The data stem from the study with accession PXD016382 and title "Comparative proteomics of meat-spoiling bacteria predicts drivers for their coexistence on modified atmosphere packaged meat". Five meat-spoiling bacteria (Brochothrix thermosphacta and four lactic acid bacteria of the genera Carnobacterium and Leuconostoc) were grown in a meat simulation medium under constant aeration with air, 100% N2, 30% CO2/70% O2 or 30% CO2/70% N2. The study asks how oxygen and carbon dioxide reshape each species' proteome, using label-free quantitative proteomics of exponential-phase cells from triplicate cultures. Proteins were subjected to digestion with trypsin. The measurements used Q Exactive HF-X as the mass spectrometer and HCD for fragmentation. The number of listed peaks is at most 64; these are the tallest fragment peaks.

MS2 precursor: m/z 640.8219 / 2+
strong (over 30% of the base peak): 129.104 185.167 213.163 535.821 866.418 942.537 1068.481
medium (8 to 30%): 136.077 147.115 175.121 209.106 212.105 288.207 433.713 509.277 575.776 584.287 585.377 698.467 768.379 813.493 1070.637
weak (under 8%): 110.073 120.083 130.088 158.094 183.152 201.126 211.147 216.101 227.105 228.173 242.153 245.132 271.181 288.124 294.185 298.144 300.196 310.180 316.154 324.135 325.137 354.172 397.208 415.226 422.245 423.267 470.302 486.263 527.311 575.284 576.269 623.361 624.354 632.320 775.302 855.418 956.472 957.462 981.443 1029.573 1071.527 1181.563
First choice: VLSDPEMSGAFK [99%]
PTMs: none
Calculated mass: 1279.6118 Da
Error: +13.6 ppm
Explained intensity: 49%
Backbone bonds with an ion: 8 of 11
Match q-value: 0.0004
Measured neutral mass: 1279.629 Da
Order not shown by the fragments: P5-M7, G9-A10
Fragment matches:
120.083,imm F
129.104,y1-H2O
130.088,y1-NH3
147.115,y1
185.167,a2
201.126,LS internal
213.163,b2
216.101,SGA internal
227.105,PE internal
294.185,y2
298.144,LSD-H2O internal
300.196,b3
316.154,LSD internal
397.208,b4-H2O
415.226,b4
422.245,y4
433.713,y8^2+
509.277,y5
866.418,y8
981.443,y9
1068.481,y10
1181.563,y11